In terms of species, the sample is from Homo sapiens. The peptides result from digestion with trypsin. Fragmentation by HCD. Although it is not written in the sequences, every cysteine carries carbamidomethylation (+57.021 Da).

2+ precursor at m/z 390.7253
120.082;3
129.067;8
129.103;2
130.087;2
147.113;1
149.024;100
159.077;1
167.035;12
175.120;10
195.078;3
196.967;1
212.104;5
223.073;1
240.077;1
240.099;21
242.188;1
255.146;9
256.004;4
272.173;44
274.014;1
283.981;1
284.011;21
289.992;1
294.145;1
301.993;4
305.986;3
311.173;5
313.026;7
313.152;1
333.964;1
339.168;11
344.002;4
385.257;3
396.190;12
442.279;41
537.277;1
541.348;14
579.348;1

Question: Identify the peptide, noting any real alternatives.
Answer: [Gln->pyro-Glu]-QQVGIPR, probability 99%

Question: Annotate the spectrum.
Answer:
- 175.120: y1
- 212.104: a2
- 223.073: b2-NH3
- 240.099: b2
- 255.146: y2-NH3
- 272.173: y2
- 311.173: a3
- 339.168: b3
- 385.257: y3
- 396.190: b4
- 442.279: y4
- 541.348: y5

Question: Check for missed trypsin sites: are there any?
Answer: No missed cleavages.

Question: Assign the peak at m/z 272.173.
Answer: The ion y2 gives the peak at m/z 272.173; it corresponds to the last 2 residues (PR), charge 1+.

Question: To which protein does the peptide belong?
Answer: Protein boule-like (BOLL, Q8N9W6), residues 112 to 118.